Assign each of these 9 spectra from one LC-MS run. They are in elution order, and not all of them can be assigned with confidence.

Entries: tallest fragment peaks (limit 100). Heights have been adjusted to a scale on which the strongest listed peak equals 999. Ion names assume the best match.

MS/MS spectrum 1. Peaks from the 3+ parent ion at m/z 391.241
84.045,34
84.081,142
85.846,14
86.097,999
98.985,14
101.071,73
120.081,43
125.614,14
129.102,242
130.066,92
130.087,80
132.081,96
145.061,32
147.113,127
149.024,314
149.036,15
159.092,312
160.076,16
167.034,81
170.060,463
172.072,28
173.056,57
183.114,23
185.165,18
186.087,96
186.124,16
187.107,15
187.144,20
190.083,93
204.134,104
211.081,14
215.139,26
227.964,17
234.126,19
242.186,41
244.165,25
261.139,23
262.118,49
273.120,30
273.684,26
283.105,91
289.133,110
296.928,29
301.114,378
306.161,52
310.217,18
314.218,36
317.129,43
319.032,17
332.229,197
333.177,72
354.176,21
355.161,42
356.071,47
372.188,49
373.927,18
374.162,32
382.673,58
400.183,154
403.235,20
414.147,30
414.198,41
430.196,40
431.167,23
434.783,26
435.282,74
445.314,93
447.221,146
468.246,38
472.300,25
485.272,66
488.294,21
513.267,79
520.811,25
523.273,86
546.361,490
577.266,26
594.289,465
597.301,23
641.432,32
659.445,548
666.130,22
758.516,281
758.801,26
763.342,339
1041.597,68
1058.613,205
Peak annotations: 147.113 -> y_1; 204.134 -> y_2; 332.229 -> y_3; 445.314 -> y_4; 546.361 -> y_5; 273.684 -> y_5++; 659.445 -> y_6; 758.516 -> y_7; 472.300 -> y_9++; 1058.613 -> y_10; 414.198 -> b_4; 513.267 -> b_5; 129.102 -> y_1-H2O; 130.087 -> y_1-NH3; 186.124 -> y_2-H2O; 187.107 -> y_2-NH3; 314.218 -> y_3-H2O; 641.432 -> y_6-H2O; 434.783 -> y_8-H2O++; 1041.597 -> y_10-NH3; 520.811 -> y_10-H2O++; 485.272 -> a_5; 145.061 -> int N[+0.9840]G-CO; 173.056 -> int N[+0.9840]G; 186.087 -> int GQ; 187.144 -> int IT-CO; 215.139 -> int IT; 242.186 -> int IK; 301.114 -> int N[+0.9840]GQ; 400.183 -> int N[+0.9840]GQV; 84.045 -> Q-NH3 immonium; 84.081 -> K-NH3 immonium; 86.097 -> L/I immonium; 101.071 -> Q immonium
Proposed peptide: IN[+0.9840]GQVITIKGK
Est. probability: 0.99
Competing matches: -
PTMs: deamidation on N2; Formula: C52H94N14O16; Order not shown by the fragments: G3-Q4

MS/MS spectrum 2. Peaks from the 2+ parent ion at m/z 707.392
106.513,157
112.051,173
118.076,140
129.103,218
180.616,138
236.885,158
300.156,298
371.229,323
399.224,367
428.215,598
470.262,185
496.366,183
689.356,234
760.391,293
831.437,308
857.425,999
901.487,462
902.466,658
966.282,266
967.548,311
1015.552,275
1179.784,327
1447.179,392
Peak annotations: 689.356 -> y_6; 760.391 -> y_7; 831.437 -> y_8; 902.466 -> y_9; 1015.552 -> y_10; 300.156 -> b_3; 399.224 -> b_4; 129.103 -> y_1-H2O; 371.229 -> a_4
Proposed peptide: LADVLAAAN[+0.9840]ARAEK
Est. probability: 0.55
Competing matches: -

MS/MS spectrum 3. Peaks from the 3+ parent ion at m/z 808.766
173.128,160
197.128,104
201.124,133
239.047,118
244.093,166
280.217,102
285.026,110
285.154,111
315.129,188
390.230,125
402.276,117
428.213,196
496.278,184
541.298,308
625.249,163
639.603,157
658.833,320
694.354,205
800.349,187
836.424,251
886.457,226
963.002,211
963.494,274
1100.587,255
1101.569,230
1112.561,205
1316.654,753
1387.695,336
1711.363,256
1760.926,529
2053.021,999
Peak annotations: 390.230 -> y_4; 1100.587 -> y_11; 1316.654 -> y_13; 658.833 -> y_13++; 1387.695 -> y_14; 694.354 -> y_14++; 836.424 -> y_18++; 428.213 -> b_4; 541.298 -> b_5; 285.154 -> int GGGI; 315.129 -> int ADQ
Proposed peptide: IADQLIVGGGIAN[+0.9840]TFVAAQGHSVGK
Est. probability: 0.70
Competing matches: IADQLIVGGGIANTFVAAQ[+0.9840]GHSVGK (confidence 0.20)

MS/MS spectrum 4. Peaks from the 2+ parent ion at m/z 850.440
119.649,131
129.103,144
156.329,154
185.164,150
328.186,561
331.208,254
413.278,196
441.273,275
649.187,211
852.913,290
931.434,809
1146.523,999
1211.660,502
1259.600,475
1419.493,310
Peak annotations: 331.208 -> y_3; 931.434 -> y_8; 1146.523 -> y_10; 1259.600 -> y_11; 328.186 -> b_3; 441.273 -> b_4; 185.164 -> a_2; 413.278 -> a_4
Proposed peptide: VLDIINTPEMQN[+0.9840]GVR
Est. probability: 0.90
Competing matches: -
PTMs: deamidation on N12; Formula: C72H122N20O25S; Order not shown by the fragments: V1-D3, N6-T7, P8-N12, G13-R15

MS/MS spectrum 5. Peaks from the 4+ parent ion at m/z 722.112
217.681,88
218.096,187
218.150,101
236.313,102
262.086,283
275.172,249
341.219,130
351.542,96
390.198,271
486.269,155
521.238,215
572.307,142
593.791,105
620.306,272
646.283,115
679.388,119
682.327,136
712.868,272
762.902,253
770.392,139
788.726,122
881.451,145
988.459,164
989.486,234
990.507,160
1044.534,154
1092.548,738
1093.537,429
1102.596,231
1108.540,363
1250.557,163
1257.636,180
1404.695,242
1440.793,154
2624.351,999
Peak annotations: 218.150 -> y_2; 275.172 -> y_3; 390.198 -> y_4; 521.238 -> y_5; 620.306 -> y_6; 1092.548 -> y_10; 712.868 -> y_13++; 788.726 -> y_21+++; 2624.351 -> y_23; 262.086 -> b_2; 572.307 -> int PDFIV
Proposed peptide: NM[+15.9949]FIRPTDEELVGFKPDFIVMN[+0.9840]GAK
Est. probability: 0.90
Competing matches: -
PTMs: oxidation on M2 and deamidation on N22; Formula: C130H201N31O39S2; Order not shown by the fragments: N1-M2, F3-I4, R5-V12, G13-K15, P16-I19, A24-K25

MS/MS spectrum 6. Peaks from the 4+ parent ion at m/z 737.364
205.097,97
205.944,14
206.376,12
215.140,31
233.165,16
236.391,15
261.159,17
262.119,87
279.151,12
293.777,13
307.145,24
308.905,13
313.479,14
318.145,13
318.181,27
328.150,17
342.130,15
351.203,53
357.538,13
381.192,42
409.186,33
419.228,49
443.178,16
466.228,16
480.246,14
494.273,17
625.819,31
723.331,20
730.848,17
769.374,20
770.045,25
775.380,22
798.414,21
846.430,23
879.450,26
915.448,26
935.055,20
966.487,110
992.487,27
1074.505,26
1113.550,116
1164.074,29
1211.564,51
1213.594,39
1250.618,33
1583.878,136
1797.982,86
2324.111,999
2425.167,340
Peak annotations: 351.203 -> y_3; 466.228 -> y_4; 879.450 -> y_8; 966.487 -> y_9; 1113.550 -> y_10; 1250.618 -> y_11; 625.819 -> y_11++; 798.414 -> y_14++; 2324.111 -> y_21; 775.380 -> y_21+++; 2425.167 -> y_22; 205.097 -> b_2; 262.119 -> b_3; 409.186 -> b_4; 381.192 -> a_4; 215.140 -> int IT; 233.165 -> int FI-CO; 261.159 -> int FI; 318.181 -> int GFI; 328.150 -> int TPE; 342.130 -> int PED; 419.228 -> int GFIT; 443.178 -> int TPED
Proposed peptide: GFGFITPEDGSKDVFVHFSAIQTN[+0.9840]GFK
Est. probability: 0.90
Competing matches: -
PTMs: deamidation on N24; Formula: C137H196N32O41; Order not shown by the fragments: G1-F2, P7-D13, V14-V16, A20-T23, G25-K27

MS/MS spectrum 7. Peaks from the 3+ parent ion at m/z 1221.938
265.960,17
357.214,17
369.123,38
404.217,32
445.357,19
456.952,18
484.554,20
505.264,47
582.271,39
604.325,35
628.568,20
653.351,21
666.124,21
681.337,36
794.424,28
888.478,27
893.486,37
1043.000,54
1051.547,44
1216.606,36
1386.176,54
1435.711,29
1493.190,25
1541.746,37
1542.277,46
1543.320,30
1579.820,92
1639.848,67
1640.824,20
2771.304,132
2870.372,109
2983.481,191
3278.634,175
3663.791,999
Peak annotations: 404.217 -> y_4; 505.264 -> y_5; 604.325 -> y_6; 888.478 -> y_9; 1051.547 -> y_10; 1579.820 -> y_15; 2771.304 -> y_27; 1386.176 -> y_27++; 2870.372 -> y_28; 1435.711 -> y_28++; 2983.481 -> y_29; 1541.746 -> y_30++; 3278.634 -> y_32; 1639.848 -> y_32++; 582.271 -> b_5; 681.337 -> b_6; 794.424 -> b_7; 893.486 -> b_8; 1043.000 -> b_20++; 369.123 -> b_3-NH3; 3663.791 -> precursor
Proposed peptide: C[+57.0215]N[-17.0265]KPVVLVGAMRPSTSMSADGPFNLYNAVVTAADK
Est. probability: 0.40
Competing matches: -

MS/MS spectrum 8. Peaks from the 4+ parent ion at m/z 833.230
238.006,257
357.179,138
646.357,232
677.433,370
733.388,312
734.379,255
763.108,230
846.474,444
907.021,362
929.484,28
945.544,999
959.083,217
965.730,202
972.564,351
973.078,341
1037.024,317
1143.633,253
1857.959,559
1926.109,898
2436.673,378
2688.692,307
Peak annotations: 646.357 -> y_6; 733.388 -> y_7; 846.474 -> y_8; 945.544 -> y_9; 677.433 -> b_6; 972.564 -> b_18++; 1143.633 -> b_22++; 907.021 -> b_17-H2O++; 1926.109 -> b_18-H2O
Proposed peptide: TVLHLIPSGILRENVTSIIGN[+0.9840]GVVLSPSALMK
Est. probability: 0.55
Competing matches: -

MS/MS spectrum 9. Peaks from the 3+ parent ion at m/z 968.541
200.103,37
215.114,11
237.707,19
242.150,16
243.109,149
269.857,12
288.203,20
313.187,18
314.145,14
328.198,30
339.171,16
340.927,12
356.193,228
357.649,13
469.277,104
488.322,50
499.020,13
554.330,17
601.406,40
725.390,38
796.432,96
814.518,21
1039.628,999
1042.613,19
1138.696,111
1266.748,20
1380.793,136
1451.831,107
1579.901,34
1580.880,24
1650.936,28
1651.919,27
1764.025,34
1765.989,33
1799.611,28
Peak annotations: 288.203 -> y_2; 488.322 -> y_4; 601.406 -> y_5; 814.518 -> y_7; 1039.628 -> y_9; 1138.696 -> y_10; 1266.748 -> y_11; 1380.793 -> y_12; 1451.831 -> y_13; 1579.901 -> y_14; 1650.936 -> y_15; 1764.025 -> y_16; 243.109 -> b_2; 356.193 -> b_3; 469.277 -> b_4; 725.390 -> b_6; 796.432 -> b_7; 339.171 -> b_3-NH3; 215.114 -> a_2; 328.198 -> a_3; 200.103 -> int QA; 242.150 -> int QI; 313.187 -> int LAQ; 314.145 -> int QAN
Proposed peptide: [+43.0058]-AQILQQAGTSVLAQANQVPQNVLSLLR
Est. probability: 0.85
Competing matches: -
PTMs: carbamylation on the N-terminus; Formula: C125H215N39O40; Order not shown by the fragments: A1-Q2, G8-V11, P19-Q20, N21-V22, S24-L25, L26-R27

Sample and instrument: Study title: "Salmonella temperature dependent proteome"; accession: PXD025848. The sample material stems from Salmonella enterica subsp. enterica serovar Typhimurium str. 14028S. The study examines how Salmonella Typhimurium adapts its proteome to growth outside the host, combining nutrient-rich (LB) or minimal (PCN) medium with growth temperatures from 8 °C to 37 °C. Whole-cell lysates of wild-type cultures at late-log phase were analysed by label-free quantification, with three biological replicates per condition. Each lower temperature was compared with 37 °C in the same medium. Conditions of this sample: strain: 14028s (NCTC 12023); genotype: wild type; material: whole cell lysate; treatment: growth temperature 20 °C; medium: LB medium. Protein digestion was performed with trypsin. The spectra were recorded on Q Exactive.